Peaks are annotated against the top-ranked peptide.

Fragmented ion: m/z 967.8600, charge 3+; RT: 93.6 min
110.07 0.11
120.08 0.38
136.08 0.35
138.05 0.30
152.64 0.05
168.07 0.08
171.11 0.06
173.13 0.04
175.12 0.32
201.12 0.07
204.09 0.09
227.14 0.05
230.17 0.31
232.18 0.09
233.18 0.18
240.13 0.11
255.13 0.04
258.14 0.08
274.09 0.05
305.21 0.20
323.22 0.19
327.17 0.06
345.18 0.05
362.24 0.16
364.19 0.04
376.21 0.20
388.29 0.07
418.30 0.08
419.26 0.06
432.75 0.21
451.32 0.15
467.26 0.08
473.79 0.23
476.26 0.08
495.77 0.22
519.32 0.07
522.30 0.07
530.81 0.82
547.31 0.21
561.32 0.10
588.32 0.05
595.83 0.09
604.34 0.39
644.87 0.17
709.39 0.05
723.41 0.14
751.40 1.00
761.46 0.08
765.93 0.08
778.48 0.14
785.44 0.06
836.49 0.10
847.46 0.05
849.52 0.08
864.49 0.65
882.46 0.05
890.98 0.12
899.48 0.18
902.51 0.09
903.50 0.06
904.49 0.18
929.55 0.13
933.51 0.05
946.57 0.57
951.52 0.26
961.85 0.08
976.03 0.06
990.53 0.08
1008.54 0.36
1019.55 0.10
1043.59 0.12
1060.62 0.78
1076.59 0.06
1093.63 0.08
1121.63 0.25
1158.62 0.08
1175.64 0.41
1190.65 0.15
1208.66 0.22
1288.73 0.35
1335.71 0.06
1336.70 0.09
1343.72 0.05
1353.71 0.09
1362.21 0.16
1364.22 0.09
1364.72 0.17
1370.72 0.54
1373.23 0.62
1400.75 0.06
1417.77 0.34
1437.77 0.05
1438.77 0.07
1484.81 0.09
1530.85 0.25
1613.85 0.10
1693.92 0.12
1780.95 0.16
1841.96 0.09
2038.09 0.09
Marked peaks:
ion	m/z
y1 +R	175.12
y4 +GNK[TMTpro]	778.48
y5 +A	849.52
y6 +P	946.57
y6++	473.79
y7 +N	1060.62
y7++	530.81
y8 +D	1175.64
y8++	588.32
y9 +L	1288.73
y9++	644.87
y10 +E	1417.77
y10++	709.39
y11 +L	1530.85
y11++	765.93
y12 +Y	1693.92
y12++	847.46
y13 +S	1780.95
y13++	890.98
y15++ +GL	976.03
y16 +S	2038.09
y16++	1019.55
b1 +[TMTpro]-G	362.24
b2 +G	419.26
b4 +GA	547.31
b5 +G	604.34
b6 +F	751.40
b7 +I	864.49
b8 +S	951.52
b9 +G	1008.54
b10 +L	1121.63
b11 +S	1208.66
b13 +YL	1484.81
b14 +E	1613.85
b16 +LD	1841.96
b22++	1364.22
y4-NH3	761.46
y6-NH3	929.55
y7-NH3	1043.59
y7-NH3++	522.30
y8-NH3	1158.62
y10-NH3	1400.75
y13-NH3++	882.46
b8-H2O	933.51
b9-H2O	990.53
b11-H2O	1190.65
b12-H2O	1353.71
a4	519.32
a6	723.41
a7	836.49
a10	1093.63
precursor-H2O+++	961.85
int(GL)	171.11
int(IS-CO)	173.13
int(IS)	201.12
int(ISG-H2O)	240.13
int(ISG)	258.14
int(SGLS)	345.18
int(LSY)	364.19
F immonium	120.08
Y immonium	136.08
tag ion	305.21
b22++ isotope	1364.72
ID: [TMTpro]-GGGAGFISGLSYLELDNPAGNK[TMTpro]R
Assignment confidence: 99%
Elemental formula: C116[13C]14H207N31[15N]4O39
Calculated monoisotopic mass: 2900.5642 Da
Error: -2.1 ppm
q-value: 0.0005
Source protein: Complement component C7 (C7, P10643)
Taxon: Homo sapiens
Order not fixed by the main ion series: G3-A4, G20-K22

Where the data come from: Sampled organism(s): Homo sapiens. Digestion enzyme: trypsin. Setup: Orbitrap Exploris 480, HCD.